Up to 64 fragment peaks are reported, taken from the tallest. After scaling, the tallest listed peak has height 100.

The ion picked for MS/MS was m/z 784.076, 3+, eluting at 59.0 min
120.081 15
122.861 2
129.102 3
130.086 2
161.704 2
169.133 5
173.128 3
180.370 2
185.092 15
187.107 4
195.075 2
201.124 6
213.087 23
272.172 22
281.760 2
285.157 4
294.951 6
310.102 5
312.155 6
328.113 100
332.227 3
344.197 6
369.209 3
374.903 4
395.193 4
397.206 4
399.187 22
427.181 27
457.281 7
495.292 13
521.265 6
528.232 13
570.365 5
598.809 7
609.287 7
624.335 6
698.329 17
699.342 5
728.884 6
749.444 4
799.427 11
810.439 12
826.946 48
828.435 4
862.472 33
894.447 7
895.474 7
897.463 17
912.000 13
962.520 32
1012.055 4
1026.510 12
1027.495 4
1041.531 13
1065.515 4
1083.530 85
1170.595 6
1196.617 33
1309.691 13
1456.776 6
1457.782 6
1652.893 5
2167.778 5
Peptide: DPDVTVAPVFLLGESSVEYGKK
ID confidence: 0.99
Modifications: none | Bond coverage: 16 of 21 | Organism: Homo sapiens | Observed mass: 2349.206 Da | Stretches of unproven order: D1-P2, P8-V9, S16-V17, G20-K22
Peak assignments: b(3) 328.113 | y(10) 1083.530 | y(15)++ 826.946 | y(16)++ 862.472 | y(11) 1196.617 | y(18)++ 962.520 | b(4) 427.181 | b(2) 213.087 | a(4) 399.187 | y(8) 897.463 | b(7) 698.329 | imm(F) 120.081 | a(2) 185.092 | b(5) 528.232 | y(4) 495.292 | b(10) 1041.531 | y(12) 1309.691 | y(17)++ 912.000 | y(7) 810.439 | y(9) 1026.510 | b(6)-H2O 609.287 | b(9) 894.447 | int. PVFL 457.281 | y(11)++ 598.809 | y(13) isotope 1457.782 | y(13) 1456.776 | int. PVF 344.197 | y(5) 624.335 | int. PDV 312.155 | y(13)++ 728.884 | int. VT 201.124 | y(15) 1652.893 | int. PVFLL 570.365 | b(3)-H2O 310.102 | int. SV 187.107 | y(19)++ 1012.055 | y(10)-H2O 1065.515 | y(7)-NH3++ 397.206 | y(3) 332.227 | int. VT-CO 173.128 | y(1)-H2O 129.102 | b(2)-H2O 195.075 | y(1)-NH3 130.086

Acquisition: organism=Homo sapiens. The protease here was trypsin. Fragmentation was carried out by HCD.